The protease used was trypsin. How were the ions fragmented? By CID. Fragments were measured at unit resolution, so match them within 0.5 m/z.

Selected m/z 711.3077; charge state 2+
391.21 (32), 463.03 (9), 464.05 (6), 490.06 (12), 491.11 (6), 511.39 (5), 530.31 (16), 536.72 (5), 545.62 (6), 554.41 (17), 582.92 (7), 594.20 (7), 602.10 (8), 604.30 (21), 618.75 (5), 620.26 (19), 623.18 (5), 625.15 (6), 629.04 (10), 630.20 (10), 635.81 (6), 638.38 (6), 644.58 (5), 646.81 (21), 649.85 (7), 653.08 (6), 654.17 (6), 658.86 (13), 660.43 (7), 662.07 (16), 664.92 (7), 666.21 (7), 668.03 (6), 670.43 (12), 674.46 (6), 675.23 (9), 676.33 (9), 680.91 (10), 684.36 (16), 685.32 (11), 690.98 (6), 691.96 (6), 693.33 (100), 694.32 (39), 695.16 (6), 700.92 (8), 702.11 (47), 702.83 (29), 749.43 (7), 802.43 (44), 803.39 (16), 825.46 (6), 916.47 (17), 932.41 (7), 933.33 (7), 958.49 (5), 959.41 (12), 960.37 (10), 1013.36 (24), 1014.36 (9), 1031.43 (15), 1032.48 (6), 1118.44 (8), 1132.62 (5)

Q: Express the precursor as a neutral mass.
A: From (m/z − 1.00728) × 2 we get 1420.601 Da.

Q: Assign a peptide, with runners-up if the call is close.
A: [Acetyl]-SSSSDNPNTVTDR, probability 99%

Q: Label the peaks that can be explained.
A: 702.11 = precursor-H2O 2+, 802.43 = y7, 391.21 = y3 or b4, 1013.36 = b10-H2O, 646.81 = y12 2+, 620.26 = b6, 916.47 = y8, 803.39 = y7 13C, 1031.43 = b10 or y9, 1014.36 = b10-H2O 13C, 1118.44 = y10, 932.41 = b9, 1132.62 = b11

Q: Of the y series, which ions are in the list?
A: y7, y8, y10 and y12.